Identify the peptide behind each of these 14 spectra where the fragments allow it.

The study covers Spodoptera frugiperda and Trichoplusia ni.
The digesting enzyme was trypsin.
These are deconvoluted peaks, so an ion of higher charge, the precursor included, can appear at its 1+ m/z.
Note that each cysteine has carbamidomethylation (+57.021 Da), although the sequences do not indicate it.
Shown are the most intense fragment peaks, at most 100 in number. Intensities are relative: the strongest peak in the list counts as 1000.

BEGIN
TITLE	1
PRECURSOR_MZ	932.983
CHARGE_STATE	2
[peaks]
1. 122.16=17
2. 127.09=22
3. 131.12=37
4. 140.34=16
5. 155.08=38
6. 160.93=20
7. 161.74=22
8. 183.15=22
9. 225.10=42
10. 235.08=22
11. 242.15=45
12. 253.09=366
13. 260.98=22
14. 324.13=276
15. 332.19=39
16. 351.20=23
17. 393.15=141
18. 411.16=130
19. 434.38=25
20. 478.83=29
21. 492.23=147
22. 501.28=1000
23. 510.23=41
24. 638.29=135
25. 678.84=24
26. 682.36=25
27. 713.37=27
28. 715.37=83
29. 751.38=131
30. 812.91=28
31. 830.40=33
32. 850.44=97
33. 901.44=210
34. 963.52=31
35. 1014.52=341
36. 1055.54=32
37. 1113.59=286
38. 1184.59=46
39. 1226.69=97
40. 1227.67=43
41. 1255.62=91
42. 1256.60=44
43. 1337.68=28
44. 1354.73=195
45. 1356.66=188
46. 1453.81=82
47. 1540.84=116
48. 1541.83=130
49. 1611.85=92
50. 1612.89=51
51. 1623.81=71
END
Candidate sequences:
  LQGPITAEEVNHMLANK | 90%
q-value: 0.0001
Matched peaks:
332.19: y3
713.37: y6
1055.54: y9
1184.59: y10
1255.62: y11
1356.66: y12
678.84: y12++
1623.81: y15
242.15: b2
Probable co-eluting peptide: DHASVQLVIADVDPATGR (2+), giving b2 253.09, b3 324.13, b4 411.16, y5 501.28, b5 510.23, b6 638.29, y7 715.37, b7 751.38, b8 850.44, y9 901.44, y10 1014.52, y11 1113.59, y13 1354.73, y14 1453.81, y15 1540.84

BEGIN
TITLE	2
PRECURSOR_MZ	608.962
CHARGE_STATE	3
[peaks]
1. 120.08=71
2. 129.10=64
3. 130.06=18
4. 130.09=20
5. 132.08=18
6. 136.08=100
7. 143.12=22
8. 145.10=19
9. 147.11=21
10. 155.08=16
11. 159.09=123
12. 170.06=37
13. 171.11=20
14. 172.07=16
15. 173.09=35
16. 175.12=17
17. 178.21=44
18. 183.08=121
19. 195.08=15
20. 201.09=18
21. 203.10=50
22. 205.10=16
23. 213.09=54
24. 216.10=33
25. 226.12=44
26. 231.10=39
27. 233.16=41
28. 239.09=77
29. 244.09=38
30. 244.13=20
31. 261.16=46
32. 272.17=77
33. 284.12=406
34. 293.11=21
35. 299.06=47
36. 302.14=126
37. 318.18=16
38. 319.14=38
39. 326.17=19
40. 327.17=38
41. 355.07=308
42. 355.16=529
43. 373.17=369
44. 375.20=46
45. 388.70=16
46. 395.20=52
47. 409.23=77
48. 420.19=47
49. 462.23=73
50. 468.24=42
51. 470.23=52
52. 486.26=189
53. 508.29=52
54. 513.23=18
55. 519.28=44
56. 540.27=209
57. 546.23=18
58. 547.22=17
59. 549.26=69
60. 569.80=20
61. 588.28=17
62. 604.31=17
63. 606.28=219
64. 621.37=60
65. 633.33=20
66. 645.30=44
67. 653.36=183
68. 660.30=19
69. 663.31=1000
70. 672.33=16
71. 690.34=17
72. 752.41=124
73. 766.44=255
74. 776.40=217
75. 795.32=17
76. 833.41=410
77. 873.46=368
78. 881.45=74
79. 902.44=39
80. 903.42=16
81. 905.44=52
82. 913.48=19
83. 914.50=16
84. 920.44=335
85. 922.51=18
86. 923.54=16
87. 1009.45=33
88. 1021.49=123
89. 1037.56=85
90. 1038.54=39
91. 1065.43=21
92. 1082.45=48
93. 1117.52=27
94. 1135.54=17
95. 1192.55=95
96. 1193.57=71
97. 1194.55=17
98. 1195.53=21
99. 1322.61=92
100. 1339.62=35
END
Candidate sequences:
  [Acetyl]-SATALFGNTSGLGGSSGGNK | 99%
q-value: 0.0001
Matched peaks:
147.11: y1
261.16: y2
318.18: y3
375.20: y4
462.23: y5
549.26: y6
606.28: y7
663.31: y8
388.70: y9++
833.41: y10
920.44: y11
1021.49: y12
1135.54: y13
1192.55: y14
1339.62: y15
201.09: b2
302.14: b3
373.17: b4
486.26: b5
633.33: b6
905.44: b9
129.10: y1-H2O
130.09: y1-NH3
244.13: y2-NH3
645.30: y8-H2O
902.44: y11-H2O
903.42: y11-NH3
1117.52: y13-H2O
1322.61: y15-NH3
183.08: b2-H2O
284.12: b3-H2O
355.16: b4-H2O
468.24: b5-H2O
173.09: a2
143.12: int(GL-CO)
171.11: int(GL)
172.07: int(GN)
205.10: int(FG)
216.10: int(NT)
319.14: int(FGN)
420.19: int(FGNT)
120.08: immonium F

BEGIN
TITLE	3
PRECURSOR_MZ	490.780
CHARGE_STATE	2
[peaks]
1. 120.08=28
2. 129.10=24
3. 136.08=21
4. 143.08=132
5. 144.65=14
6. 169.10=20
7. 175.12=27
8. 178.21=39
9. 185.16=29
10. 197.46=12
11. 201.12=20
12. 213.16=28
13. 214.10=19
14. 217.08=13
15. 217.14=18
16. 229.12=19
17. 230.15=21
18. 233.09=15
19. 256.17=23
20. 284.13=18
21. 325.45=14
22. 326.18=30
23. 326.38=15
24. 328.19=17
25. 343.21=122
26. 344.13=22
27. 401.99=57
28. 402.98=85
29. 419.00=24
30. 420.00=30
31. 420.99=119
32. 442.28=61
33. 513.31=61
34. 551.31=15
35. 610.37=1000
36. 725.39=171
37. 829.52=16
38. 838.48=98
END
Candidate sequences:
  AALPGLEPGR | 85%
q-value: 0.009
Matched peaks:
175.12: y1
725.39: y7
838.48: y8
143.08: b2
256.17: b3

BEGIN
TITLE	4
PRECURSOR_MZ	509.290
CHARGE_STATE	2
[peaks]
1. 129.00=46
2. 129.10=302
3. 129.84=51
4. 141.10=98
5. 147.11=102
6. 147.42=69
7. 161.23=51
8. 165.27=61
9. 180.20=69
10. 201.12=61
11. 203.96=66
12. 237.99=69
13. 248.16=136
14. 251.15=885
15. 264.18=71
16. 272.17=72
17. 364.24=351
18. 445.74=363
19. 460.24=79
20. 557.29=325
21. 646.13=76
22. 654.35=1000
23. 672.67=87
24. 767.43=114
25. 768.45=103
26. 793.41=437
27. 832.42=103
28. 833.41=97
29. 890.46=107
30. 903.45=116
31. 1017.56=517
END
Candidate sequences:
  LHLPPPDTK | 99%
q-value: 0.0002
Matched peaks:
147.11: y1
248.16: y2
460.24: y4
557.29: y5
654.35: y6
767.43: y7
251.15: b2
364.24: b3
129.10: y1-H2O

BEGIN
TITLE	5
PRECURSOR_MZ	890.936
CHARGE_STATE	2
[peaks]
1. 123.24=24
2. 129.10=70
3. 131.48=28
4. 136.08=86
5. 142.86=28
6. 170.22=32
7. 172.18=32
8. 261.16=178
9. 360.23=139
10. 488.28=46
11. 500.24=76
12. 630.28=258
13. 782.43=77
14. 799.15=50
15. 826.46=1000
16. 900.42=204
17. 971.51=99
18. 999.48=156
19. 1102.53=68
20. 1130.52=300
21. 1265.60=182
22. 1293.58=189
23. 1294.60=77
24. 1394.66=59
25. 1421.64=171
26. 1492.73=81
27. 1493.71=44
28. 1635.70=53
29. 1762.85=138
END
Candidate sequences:
  ERASADGVNVMYQVNK | 90%
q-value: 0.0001
Matched peaks:
261.16: y2
360.23: y3
488.28: y4
630.28: b6
900.42: b9
999.48: b10
500.24: b10++
1130.52: b11
1293.58: b12
1421.64: b13
129.10: y1-H2O
1102.53: a11
136.08: immonium Y

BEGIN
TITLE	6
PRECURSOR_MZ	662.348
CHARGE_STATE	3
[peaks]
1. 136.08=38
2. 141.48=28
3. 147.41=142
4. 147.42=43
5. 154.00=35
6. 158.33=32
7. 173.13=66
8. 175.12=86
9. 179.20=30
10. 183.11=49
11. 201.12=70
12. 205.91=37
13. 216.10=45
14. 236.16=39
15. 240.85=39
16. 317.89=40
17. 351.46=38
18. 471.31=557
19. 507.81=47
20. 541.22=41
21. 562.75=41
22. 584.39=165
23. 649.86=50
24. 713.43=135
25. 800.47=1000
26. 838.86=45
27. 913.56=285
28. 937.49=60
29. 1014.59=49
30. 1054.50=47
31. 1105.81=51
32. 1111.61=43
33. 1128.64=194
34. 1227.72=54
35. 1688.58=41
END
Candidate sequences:
  LSENNEAVNTISEIPAKR | 99%
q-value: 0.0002
Matched peaks:
175.12: y1
471.31: y4
236.16: y4++
584.39: y5
713.43: y6
800.47: y7
913.56: y8
1014.59: y9
507.81: y9++
1128.64: y10
1227.72: y11
201.12: b2
1111.61: y10-NH3
183.11: b2-H2O
541.22: b5-NH3
1054.50: b10-H2O
173.13: a2
216.10: int(NT)

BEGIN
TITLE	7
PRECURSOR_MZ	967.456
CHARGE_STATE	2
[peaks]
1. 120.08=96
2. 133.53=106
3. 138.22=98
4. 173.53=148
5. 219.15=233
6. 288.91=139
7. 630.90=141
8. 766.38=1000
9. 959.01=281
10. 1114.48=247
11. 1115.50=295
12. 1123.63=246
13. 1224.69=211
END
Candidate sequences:
  VFTGQTSVCSTPMVEYK | 60%
Matched peaks:
766.38: y6
1114.48: y9
219.15: a2
120.08: immonium F

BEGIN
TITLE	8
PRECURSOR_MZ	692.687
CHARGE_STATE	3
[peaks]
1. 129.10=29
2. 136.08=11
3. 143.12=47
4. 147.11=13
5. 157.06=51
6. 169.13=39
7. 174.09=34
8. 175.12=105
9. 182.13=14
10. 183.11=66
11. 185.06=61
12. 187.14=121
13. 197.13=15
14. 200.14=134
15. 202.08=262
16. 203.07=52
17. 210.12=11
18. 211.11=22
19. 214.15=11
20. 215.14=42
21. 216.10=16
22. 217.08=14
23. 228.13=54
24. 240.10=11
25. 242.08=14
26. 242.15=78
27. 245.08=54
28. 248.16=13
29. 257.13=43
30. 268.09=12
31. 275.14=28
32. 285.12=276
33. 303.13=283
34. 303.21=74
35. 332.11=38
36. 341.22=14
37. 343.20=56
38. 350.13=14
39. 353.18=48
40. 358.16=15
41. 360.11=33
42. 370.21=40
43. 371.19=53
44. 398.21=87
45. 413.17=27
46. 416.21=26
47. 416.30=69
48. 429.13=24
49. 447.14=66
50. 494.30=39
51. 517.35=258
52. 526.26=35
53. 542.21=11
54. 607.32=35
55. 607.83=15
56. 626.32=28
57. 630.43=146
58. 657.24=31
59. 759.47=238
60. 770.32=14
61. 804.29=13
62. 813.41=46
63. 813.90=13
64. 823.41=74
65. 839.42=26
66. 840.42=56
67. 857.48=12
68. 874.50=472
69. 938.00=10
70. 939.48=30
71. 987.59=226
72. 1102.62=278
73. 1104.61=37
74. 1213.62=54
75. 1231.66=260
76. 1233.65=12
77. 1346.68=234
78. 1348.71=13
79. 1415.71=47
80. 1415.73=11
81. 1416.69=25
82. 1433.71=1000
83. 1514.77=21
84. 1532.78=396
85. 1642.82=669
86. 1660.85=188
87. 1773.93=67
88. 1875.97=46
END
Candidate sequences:
  SNTIQVSDEDLDEITIKR | 99%
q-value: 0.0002
Matched peaks:
175.12: y1
303.21: y2
416.30: y3
517.35: y4
630.43: y5
759.47: y6
874.50: y7
987.59: y8
494.30: y8++
1102.62: y9
1231.66: y10
1346.68: y11
1433.71: y12
1532.78: y13
1660.85: y14
1773.93: y15
938.00: y16++
202.08: b2
303.13: b3
416.21: b4
200.14: y3-NH3++
607.32: y10-H2O++
1415.71: y12-H2O
1416.69: y12-NH3
1514.77: y13-H2O
1642.82: y14-H2O
185.06: b2-NH3
285.12: b3-H2O
398.21: b4-H2O
526.26: b5-H2O
174.09: a2
275.14: a3
187.14: int(TI-CO)
197.13: int(TI-H2O)
203.07: int(SD)
214.15: int(IQ-CO)
215.14: int(TI)
216.10: int(NT)
217.08: int(DE-CO)
228.13: int(QV)
242.15: int(IQ)
245.08: int(DE)
332.11: int(SDE)
341.22: int(IQV)
343.20: int(TIQ)
358.16: int(EDL)
360.11: int(DED)
447.14: int(SDED)

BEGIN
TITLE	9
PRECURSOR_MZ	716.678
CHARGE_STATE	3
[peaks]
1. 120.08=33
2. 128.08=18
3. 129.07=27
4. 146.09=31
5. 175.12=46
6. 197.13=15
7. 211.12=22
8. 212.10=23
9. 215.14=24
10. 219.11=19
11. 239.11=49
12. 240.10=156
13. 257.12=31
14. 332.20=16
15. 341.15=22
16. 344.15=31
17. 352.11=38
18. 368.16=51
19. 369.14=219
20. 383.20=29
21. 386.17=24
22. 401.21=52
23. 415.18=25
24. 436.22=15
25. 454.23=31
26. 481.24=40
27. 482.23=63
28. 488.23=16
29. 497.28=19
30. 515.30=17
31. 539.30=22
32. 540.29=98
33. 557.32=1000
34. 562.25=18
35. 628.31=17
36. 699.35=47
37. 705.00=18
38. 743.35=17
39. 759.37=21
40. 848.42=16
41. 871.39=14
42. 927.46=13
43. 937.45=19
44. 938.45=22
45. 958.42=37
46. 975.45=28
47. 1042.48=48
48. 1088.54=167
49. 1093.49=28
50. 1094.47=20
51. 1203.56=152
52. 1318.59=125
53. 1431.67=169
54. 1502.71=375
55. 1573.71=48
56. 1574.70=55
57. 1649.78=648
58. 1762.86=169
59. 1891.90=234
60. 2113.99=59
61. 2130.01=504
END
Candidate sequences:
  QQEIFALDDLSESDPRER | 99%
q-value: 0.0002
Matched peaks:
175.12: y1
557.32: y4
759.37: y6
975.45: y8
488.23: y8++
1088.54: y9
1203.56: y10
1318.59: y11
1431.67: y12
1502.71: y13
1649.78: y14
1762.86: y15
1891.90: y16
257.12: b2
386.17: b3
539.30: y4-H2O
540.29: y4-NH3
871.39: y7-NH3
958.42: y8-NH3
743.35: y13-NH3++
937.45: y16-H2O++
239.11: b2-H2O
240.10: b2-NH3
368.16: b3-H2O
369.14: b3-NH3
481.24: b4-H2O
482.23: b4-NH3
628.31: b5-H2O
699.35: b6-H2O
927.46: b8-H2O
1042.48: b9-H2O
1573.71: b14-H2O
219.11: int(FA)
332.20: int(IFA)
344.15: int(LDD)
383.20: int(PRE)
415.18: int(ALDD)
120.08: immonium F
1574.70: b14-H2O M+1

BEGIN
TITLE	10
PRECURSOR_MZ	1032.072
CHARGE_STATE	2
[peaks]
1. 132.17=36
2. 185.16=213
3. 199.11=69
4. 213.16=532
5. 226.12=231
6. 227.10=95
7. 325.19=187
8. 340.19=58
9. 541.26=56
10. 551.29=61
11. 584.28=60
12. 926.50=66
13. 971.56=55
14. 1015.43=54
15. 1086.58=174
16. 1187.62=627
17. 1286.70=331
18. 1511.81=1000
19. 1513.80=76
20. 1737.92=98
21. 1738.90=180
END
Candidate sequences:
  LVLPEPQVTDQELQQVVK | 90%
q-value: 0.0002
Matched peaks:
971.56: y8
1086.58: y9
1187.62: y10
1286.70: y11
1511.81: y13
1737.92: y15
213.16: b2
185.16: a2
199.11: int(PE-CO)
226.12: int(PQ)
227.10: int(PE)
325.19: int(PQV)
340.19: int(LPE)
541.26: int(PQVTD)

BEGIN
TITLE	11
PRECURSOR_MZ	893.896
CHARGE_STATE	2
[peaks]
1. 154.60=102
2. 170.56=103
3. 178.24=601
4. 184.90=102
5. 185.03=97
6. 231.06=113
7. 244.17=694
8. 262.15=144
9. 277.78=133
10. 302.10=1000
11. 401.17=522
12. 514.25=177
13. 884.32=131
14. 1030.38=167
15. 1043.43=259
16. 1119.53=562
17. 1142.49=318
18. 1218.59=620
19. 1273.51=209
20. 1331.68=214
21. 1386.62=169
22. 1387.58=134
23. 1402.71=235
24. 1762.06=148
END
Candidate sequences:
  DDAVIMVGDYADYDPK | 90%
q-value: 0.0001
Matched peaks:
244.17: y2
1043.43: y9
1142.49: y10
1386.62: y12
231.06: b2
302.10: b3
401.17: b4
514.25: b5

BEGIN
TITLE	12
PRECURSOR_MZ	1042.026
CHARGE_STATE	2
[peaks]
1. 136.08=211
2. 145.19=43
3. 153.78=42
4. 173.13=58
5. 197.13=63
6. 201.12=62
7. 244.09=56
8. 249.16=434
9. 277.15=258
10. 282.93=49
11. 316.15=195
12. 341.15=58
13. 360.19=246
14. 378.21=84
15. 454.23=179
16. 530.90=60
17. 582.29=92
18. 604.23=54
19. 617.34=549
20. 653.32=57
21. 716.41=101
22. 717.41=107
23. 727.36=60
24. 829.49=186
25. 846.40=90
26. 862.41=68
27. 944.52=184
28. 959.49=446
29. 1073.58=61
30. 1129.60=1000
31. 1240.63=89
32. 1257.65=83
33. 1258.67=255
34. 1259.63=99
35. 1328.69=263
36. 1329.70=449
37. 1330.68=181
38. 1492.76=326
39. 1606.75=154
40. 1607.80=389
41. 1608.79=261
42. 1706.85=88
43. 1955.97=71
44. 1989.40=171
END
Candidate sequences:
  YITVDYAQGQDIVGSQVAR | 99%
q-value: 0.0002
Matched peaks:
617.34: y6
716.41: y7
829.49: y8
944.52: y9
1129.60: y11
1257.65: y12
1328.69: y13
277.15: b2
378.21: b3
1240.63: y12-NH3
360.19: b3-H2O
249.16: a2
173.13: int(TV-CO)
201.12: int(TV)
244.09: int(QD)
316.15: int(TVD)
136.08: immonium Y

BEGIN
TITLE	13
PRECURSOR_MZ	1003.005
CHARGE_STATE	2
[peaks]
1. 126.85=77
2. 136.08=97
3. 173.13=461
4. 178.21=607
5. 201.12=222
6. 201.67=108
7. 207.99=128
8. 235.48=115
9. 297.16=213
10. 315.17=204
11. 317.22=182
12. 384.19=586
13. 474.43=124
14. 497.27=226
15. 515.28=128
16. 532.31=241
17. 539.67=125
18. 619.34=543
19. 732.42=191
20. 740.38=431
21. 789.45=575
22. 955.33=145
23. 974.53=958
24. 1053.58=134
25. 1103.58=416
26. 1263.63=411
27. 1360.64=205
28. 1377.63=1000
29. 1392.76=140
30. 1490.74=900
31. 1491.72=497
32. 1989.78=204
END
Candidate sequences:
  SINSLLNCEGQGLSSQGLK | 99%
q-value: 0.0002
Matched peaks:
317.22: y3
532.31: y5
619.34: y6
732.42: y7
789.45: y8
974.53: y10
1103.58: y11
1377.63: y13
1490.74: y14
201.12: b2
315.17: b3
515.28: b5
1360.64: y13-NH3
297.16: b3-H2O
384.19: b4-H2O
497.27: b5-H2O
173.13: a2

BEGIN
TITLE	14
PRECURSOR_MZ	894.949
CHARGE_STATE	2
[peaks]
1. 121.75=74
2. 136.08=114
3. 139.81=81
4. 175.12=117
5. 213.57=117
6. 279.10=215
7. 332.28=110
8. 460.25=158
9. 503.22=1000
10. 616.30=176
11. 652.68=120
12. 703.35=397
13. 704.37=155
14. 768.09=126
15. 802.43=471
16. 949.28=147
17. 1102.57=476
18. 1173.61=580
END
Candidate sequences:
  [Gln->pyro-Glu]-QLYDLASNVVGWDVAR | 90%
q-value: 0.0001
Matched peaks:
175.12: y1
460.25: y4
703.35: y6
802.43: y7
1102.57: y10
1173.61: y11
503.22: b4
616.30: b5
279.10: int(YD)
136.08: immonium Y